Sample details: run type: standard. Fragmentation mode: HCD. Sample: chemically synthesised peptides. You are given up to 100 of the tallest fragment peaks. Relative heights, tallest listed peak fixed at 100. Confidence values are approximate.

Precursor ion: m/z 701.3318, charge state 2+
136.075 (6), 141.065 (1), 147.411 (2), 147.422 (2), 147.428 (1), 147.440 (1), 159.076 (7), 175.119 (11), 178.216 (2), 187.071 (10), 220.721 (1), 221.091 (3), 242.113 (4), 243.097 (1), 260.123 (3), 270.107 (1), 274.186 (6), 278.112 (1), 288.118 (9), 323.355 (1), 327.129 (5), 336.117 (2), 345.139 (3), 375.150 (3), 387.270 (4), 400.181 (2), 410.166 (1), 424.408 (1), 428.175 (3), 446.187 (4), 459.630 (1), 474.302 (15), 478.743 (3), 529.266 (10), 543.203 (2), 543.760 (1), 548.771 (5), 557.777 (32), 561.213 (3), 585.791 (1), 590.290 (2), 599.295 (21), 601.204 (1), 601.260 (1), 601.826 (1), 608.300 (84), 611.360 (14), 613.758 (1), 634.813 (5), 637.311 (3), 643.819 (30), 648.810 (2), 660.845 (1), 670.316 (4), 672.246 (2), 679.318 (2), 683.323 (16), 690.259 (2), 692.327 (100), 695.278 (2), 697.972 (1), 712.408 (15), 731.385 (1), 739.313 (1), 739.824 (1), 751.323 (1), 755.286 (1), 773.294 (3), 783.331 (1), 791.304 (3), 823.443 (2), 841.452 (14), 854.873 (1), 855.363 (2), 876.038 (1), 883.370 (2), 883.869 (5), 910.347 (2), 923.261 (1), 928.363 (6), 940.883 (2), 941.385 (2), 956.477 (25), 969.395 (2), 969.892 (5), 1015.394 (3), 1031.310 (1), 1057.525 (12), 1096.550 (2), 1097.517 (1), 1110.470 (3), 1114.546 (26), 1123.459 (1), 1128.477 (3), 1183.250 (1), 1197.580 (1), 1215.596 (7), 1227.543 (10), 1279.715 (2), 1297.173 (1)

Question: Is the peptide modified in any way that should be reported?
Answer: Negative.

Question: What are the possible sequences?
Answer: DATGTDETHSLVR [firm, 99%]

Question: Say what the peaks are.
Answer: 159.076 [a2] | 175.119 [y1] | 187.071 [b2] | 260.123 [a3] | 270.107 [b3-H2O] | 274.186 [y2] | 288.118 [b3] | 327.129 [b4-H2O] | 345.139 [b4] | 375.150 [internal TGTD] | 387.270 [y3] | 428.175 [b5-H2O] | 446.187 [b5] | 474.302 [y4] | 478.743 [y8^2+] | 529.266 [y9^2+] | 543.203 [b6-H2O] | 548.771 [y10-H2O^2+] | 557.777 [y10^2+] | 561.213 [b6] | 599.295 [y11-H2O^2+] | 608.300 [y11^2+] | 611.360 [y5] | 634.813 [y12-H2O^2+] | 643.819 [y12^2+] | 672.246 [b7-H2O] | 690.259 [b7] | 692.327 [precursor-H2O^2+] | 712.408 [y6] | 773.294 [b8-H2O] | 791.304 [b8] | 823.443 [y7-H2O] | 841.452 [y7] | 910.347 [b9-H2O] | 928.363 [b9] | 956.477 [y8] | 1015.394 [b10] | 1057.525 [y9] | 1097.517 [y10-NH3] | 1110.470 [b11-H2O] | 1114.546 [y10] | 1128.477 [b11] | 1197.580 [y11-H2O] | 1215.596 [y11] | 1227.543 [b12]

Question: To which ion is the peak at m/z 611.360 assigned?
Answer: Peak m/z 611.360 -> y5: the last 5 residues (HSLVR), charge 1+.

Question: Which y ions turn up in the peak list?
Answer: y1, y2, y3, y4, y5, y6, y7, y8, y9, y10, y11 and y12.

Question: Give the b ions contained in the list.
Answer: b2, b3, b4, b5, b6, b7, b8, b9, b10, b11 and b12.